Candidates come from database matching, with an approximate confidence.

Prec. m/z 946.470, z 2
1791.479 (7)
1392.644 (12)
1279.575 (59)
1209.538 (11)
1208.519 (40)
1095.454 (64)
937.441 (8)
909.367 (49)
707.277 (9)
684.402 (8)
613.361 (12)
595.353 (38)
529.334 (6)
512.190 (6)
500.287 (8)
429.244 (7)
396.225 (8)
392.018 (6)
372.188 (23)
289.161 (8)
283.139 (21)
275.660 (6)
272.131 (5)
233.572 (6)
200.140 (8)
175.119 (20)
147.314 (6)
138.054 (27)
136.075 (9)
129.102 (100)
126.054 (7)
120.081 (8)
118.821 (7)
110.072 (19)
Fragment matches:
| m/z | ion |
|---|---|
| 1095.454 | y8 |
| 1279.575 | y10 |
| 909.367 | y7 |
| 1208.519 | y9 |
| 595.353 | b6-H2O |
| 372.188 | b4 |
| 175.119 | y1 |
| 613.361 | b6 |
| 1392.644 | y11 |
| 707.277 | y5 |
| 289.161 | y2 |
| 684.402 | b7 |
| 500.287 | b5 |
| 200.140 | b2 |
| 429.244 | int. KGDK |
| 272.131 | y2-NH3 |
Suggested sequence: AKGDKIAIWTTEC[Carbamidomethyl]ENR
Confidence: 0.98
Alternative assignments: nothing close
Modified residues: carbamidomethylation on C13
Elemental formula: C80H130N24O27S
Protein match: Eukaryotic translation initiation factor 4E (EIF4E, P06730)
Protein's organism: Homo sapiens
Measured neutral mass: 1890.925 Da
Residues the ladder does not order: A1-K2, G3-D4, E12-E14

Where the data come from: The material is from Homo sapiens. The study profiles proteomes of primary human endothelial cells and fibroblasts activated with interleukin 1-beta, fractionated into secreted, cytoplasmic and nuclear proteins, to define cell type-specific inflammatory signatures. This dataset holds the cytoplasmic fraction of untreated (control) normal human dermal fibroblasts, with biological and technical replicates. Enzyme used for proteolysis: trypsin. Fragmentation type: HCD.